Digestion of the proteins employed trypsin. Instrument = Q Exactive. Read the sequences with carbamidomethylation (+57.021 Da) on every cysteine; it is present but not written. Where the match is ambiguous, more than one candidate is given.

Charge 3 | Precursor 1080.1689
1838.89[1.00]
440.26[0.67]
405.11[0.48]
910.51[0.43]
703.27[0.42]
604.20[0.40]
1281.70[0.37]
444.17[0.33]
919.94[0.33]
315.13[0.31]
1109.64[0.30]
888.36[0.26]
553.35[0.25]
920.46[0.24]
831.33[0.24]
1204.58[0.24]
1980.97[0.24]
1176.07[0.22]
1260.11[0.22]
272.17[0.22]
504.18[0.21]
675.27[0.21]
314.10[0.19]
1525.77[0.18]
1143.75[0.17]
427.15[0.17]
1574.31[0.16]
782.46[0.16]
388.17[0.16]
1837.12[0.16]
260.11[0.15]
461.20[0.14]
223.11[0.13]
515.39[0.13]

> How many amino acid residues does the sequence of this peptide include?
Residues: 32.

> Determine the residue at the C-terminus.
R, that is, arginine.

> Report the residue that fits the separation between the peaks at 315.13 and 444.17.
The spacing comes out at 129.04. That corresponds to glutamate (E), residue mass 129.04.

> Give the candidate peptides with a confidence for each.
AQDECVQGPSSVAAPSEEDGDAKGAQTLPAPR
Probability correct: 99%

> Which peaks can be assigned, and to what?
260.11 (CV internal), 272.17 (y2), 315.13 (b3), 388.17 (CVQ internal), 405.11 (DEC internal), 427.15 (b4-NH3), 440.26 (y4), 444.17 (b4), 504.18 (DECV internal), 553.35 (y5), 604.20 (b5), 703.27 (b6), 782.46 (y7), 831.33 (b7), 888.36 (b8), 910.51 (y9), 919.94 (y18^2+), 1109.64 (y11), 1176.07 (y24^2+), 1204.58 (y25^2+), 1260.11 (y26-NH3^2+), 1281.70 (y13), 1525.77 (y15), 1838.89 (y18), 1980.97 (y20)

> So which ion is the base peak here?
The annotation at m/z 1838.89 is y18, which stands for the last 18 residues (PSEEDGDAKGAQTLPAPR), charge 1+.

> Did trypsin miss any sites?
Missed cleavages: 1; C-terminal to K23.

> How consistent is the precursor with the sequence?
From the calculated m/z, 1080.1687, an error of +0.1 ppm follows.